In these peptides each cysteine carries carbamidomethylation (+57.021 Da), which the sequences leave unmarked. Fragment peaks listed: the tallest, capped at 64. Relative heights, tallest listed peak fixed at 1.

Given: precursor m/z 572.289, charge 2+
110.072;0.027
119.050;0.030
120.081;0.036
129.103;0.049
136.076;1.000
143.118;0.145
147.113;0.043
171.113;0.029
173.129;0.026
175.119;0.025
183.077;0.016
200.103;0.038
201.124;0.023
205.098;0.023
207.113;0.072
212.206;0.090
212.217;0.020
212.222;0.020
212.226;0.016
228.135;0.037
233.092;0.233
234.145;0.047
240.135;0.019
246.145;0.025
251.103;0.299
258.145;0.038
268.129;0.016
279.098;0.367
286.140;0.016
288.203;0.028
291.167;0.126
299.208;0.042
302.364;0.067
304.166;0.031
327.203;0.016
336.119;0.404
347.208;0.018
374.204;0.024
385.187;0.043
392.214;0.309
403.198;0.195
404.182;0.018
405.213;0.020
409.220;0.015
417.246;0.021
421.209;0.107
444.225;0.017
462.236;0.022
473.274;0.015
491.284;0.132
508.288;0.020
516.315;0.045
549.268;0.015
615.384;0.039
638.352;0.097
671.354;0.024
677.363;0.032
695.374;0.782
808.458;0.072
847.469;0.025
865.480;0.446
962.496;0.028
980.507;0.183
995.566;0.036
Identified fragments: F immonium at 120.08; y1-H2O at 129.10; Y immonium at 136.08; internal-GI-CO at 143.12; y1 at 147.11; internal-GI at 171.11; internal-VT-CO at 173.13; internal-VT at 201.12; internal-GF at 205.10; internal-GIG at 228.14; y2 at 234.15; internal-VTG-H2O at 240.14; y5 2+ at 246.15; a2 at 251.10; internal-VTG at 258.15; b2 at 279.10; internal-DGI at 286.14; y3 at 291.17; internal-GFV at 304.17; b3 at 336.12; y4-H2O at 374.20; y4 at 392.21; internal-GFVT at 405.21; y5-H2O at 473.27; y5 at 491.28; y6 at 638.35; y7-H2O at 677.36; y7 at 695.37; y8 at 808.46; y9-H2O at 847.47; y9 at 865.48; y10-H2O at 962.50; y10 at 980.51
Sequence: YDGIGFVTGSK
P(correct): 99%
Monoisotopic mass: 1142.5608 Da
Share of listed intensity explained: 78%
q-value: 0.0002
Protein's organism: Legionella pneumophila
Observed mass: 1142.563 Da

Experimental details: The sample was taken from Legionella pneumophila. Proteolysis was carried out with trypsin. Instrument used: Q Exactive. Fragmentation used: HCD.